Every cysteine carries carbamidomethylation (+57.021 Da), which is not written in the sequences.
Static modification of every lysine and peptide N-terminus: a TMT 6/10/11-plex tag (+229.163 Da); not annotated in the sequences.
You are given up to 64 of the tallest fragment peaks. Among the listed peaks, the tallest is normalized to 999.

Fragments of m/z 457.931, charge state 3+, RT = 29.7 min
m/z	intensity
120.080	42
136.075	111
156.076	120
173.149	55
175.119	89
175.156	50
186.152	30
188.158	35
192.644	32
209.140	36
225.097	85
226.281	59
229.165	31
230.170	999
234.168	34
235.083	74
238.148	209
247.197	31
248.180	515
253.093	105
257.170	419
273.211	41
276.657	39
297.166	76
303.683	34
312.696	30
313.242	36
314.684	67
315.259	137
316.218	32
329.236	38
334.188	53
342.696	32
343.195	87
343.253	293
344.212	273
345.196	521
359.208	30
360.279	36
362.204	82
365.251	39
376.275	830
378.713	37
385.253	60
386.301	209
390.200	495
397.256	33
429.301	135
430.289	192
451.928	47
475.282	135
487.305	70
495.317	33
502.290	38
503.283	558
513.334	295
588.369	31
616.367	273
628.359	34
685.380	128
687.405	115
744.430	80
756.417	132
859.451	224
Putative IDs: {"CILAGDHK": "99%"}
Chemical formula: C54[13C]8H104N14[15N]2O16S
Monoisotopic mass: 1370.7746 Da
Intensity explained: 56%
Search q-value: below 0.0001
Protein match: DNA-binding protein SMUBP-2 (IGHMBP2, P38935)
Residues: 395-402
Species: Homo sapiens
Labelled peaks:
internal DH-CO	225.097
tag ion	230.170
internal DH	253.093
y2++	257.170
y3++	314.684
y4-H2O++	334.188
y4++	343.195
a1	362.204
y1	376.275
y5++	378.713
b1	390.200
prec-H2O+++	451.928
b2	503.283
y2	513.334
a3	588.369
b3	616.367
y3	628.359
y4	685.380
b4	687.405
b5	744.430
y5	756.417
b6	859.451

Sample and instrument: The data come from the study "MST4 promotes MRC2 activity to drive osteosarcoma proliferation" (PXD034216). The sample derives from Homo sapiens. The sample: strain: SaOS-2; material: osteosarcoma cells; tmt mix: MST4 overexpression and empty vector control, three replicates each. The peptides come from proteins digested with trypsin. Acquisition: HCD on Orbitrap Fusion.